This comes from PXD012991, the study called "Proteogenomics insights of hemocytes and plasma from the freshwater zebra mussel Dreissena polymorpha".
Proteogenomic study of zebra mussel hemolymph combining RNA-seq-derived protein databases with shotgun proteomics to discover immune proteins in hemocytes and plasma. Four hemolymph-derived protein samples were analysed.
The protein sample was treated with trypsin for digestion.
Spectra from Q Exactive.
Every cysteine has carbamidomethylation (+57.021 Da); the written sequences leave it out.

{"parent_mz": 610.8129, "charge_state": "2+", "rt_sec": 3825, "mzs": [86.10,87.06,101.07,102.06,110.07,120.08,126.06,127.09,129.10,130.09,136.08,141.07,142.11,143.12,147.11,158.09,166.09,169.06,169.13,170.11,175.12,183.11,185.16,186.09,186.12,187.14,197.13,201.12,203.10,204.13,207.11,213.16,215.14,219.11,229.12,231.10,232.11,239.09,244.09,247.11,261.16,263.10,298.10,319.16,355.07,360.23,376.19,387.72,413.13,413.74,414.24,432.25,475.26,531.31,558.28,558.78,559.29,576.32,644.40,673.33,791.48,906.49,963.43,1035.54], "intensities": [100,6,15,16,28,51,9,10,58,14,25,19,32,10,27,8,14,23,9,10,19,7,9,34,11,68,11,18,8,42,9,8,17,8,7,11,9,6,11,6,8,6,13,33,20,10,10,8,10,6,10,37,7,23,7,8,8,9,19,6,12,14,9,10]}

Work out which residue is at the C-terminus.
Residue: lysine (K).

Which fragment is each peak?
y1+ +K	147.11
y2+ +G	204.13
y3+ +D	319.16
y4+ +L	432.25
y5+ +V	531.31
y6+ +L	644.40
y7+ +F	791.48
y8+ +D	906.49
y9+ +E	1035.54
b2+ +AN	186.09
y1-H2O+	129.10
y1-NH3+	130.09
y2-H2O+	186.12
y4-H2O+	414.24
b2-NH3+	169.06
b3-NH3+	298.10
b4-NH3+	413.13
a2+	158.09
internal LV-CO	185.16
internal LD-CO	201.12
internal LV	213.16
internal LD	229.12
internal NE	244.09
internal FL	261.16
internal DF	263.10
internal FLV	360.23
internal DFL	376.19
internal DFLV	475.26
immonium L/I	86.10
immonium N	87.06
immonium E	102.06
immonium F	120.08

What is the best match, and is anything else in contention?
ANEDFLVLDGK, 99%

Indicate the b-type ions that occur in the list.
b2.